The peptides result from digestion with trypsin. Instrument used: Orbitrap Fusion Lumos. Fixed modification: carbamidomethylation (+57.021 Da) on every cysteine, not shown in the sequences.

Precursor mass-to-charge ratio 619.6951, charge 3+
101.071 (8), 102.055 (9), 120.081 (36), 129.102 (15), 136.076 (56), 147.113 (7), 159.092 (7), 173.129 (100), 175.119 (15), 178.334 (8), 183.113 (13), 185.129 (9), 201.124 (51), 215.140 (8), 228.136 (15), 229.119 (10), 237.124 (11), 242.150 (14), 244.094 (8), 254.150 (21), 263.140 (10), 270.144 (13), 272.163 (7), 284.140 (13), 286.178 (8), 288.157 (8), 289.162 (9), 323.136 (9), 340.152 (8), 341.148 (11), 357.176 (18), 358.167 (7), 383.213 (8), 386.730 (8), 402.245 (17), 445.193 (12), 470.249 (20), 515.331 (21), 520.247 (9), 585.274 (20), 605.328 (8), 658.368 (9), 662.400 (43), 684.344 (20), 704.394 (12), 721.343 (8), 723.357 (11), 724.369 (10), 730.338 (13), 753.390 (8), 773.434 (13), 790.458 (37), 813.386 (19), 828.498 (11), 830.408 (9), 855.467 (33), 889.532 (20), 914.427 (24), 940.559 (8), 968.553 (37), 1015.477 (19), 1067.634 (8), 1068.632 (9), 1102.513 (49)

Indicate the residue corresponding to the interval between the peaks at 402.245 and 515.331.
That is a gap of 113.086, so it matches leucine or isoleucine (L/I) (residue mass 113.084).

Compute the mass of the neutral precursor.
1856.063 Da. Working: subtract the proton mass 1.00728 from the m/z, then multiply by 3.

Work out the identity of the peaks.
662.400: y5 | 968.553: b10 | 790.458: y6 | 120.081: immonium F | 855.467: b9 | 515.331: y4 | 889.532: y7 | 402.245: y3 | 175.119: y1 | 773.434: y6-17 | 724.369: b8-18 | 289.162: y2 | 940.559: a10 | 101.071: immonium Q

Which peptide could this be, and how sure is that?
GSTGRPVSLLVQFLLNR (prob. 0.99)
Likely interfering peptide: SLSIEDISTTEVDGHTR (3+), giving 201.124: b2 | 288.157: b3 | 470.249: y4 | 585.274: y5 | 684.344: y6 | 813.386: y7 | 914.427: y8 | 1015.477: y9 | 1102.513: y10